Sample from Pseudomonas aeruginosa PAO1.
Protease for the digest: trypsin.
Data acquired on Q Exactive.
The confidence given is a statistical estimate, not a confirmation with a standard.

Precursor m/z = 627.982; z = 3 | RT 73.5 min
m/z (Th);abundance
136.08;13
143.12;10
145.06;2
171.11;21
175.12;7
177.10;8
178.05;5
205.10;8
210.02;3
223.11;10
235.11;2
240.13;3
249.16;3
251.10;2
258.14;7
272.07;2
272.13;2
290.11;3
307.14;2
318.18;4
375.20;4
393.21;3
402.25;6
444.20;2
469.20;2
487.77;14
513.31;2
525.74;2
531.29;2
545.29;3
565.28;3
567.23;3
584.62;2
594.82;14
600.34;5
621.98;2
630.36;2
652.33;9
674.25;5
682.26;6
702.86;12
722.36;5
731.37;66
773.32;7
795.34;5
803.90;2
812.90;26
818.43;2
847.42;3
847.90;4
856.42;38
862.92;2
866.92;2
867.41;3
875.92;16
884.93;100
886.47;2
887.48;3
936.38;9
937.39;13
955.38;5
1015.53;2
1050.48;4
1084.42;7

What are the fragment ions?
ion	m/z
Y immonium	136.08
a2+	143.12
internal-GS	145.06
b2+	171.11
y1+	175.12
internal-SY-CO	223.11
b3-H2O+	240.13
internal-SY	251.10
b3+	258.14
y2-NH3+	272.13
y3+	402.25
y8++	487.77
y4+	531.29
y9++	545.29
y10++	594.82
parent-H2O+++	621.98
y5+	630.36
y11++	652.33
y12++	702.86
y13-H2O++	722.36
y13++	731.37
y14-H2O++	803.90
y14++	812.90
y7+	818.43
y15-H2O++	847.42
y15-NH3++	847.90
y15++	856.42
y16-H2O++	875.92
y16++	884.93

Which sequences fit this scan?
IGSYGTDVDRSTVEINR (confidence 99%)

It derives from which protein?
Glycine zipper domain-containing protein (PA0070, Q9I762), residues 126 to 142.